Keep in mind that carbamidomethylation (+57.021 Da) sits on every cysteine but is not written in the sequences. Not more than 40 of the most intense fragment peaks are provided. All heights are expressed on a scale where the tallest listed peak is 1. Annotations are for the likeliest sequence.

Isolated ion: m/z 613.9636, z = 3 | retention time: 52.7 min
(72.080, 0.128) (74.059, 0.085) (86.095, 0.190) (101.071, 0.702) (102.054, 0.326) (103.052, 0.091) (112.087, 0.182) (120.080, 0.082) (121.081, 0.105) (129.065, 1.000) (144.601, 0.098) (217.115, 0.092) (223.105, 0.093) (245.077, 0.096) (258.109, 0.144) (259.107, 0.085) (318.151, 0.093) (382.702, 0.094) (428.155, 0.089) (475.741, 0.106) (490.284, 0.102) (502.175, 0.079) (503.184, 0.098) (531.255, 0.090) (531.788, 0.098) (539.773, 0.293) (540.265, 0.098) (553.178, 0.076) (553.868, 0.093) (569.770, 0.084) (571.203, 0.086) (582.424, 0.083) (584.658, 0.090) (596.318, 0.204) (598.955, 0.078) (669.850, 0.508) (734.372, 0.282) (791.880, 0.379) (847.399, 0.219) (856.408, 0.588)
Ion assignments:
y8 2+ 475.741
y9 2+ +Q 539.773
y10 2+ +L 596.318
y11 2+ +F 669.850
y12 2+ +E 734.372
y13 2+ +D 791.880
y14 2+ +E 856.408
b2 +GA 129.065
b3 +E 258.109
b5 +DE 502.175
y9-NH3 2+ 531.255
y14-H2O 2+ 847.399
a2 101.071
internal ED 245.077
Imm-V 72.080
Imm-L/I 86.095
Imm-E 102.054
Imm-R-NH3 112.087
Imm-F 120.080
Match: GAEDEFLQEGYGVNRR
Assignment confidence: probable, 90%
Other contenders: none
Elemental formula: C78H118N24O28; Intensity explained: 75%; Cleavages seen: 7 of 15; Observed mass: 1838.869 Da; Residues the ladder does not order: G1-A2, E9-R16

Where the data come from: Derived from Haloferax mediterranei ATCC 33500. The sample: strain: R-4 (ATCC 33500); material: membrane fraction (detergent micelles); genotype: wild type; treatment: anaerobic with 50 mM nitrate (denitrifying); time: 6 days anaerobic incubation; medium: 20% salt water with 0.5% yeast extract; extract: Triton X-100 solubilised membrane proteins; method: reversed-phase peptide LC, positive ESI QTOF, Auto MS/MS. Protease for the digest: trypsin. These are CID spectra.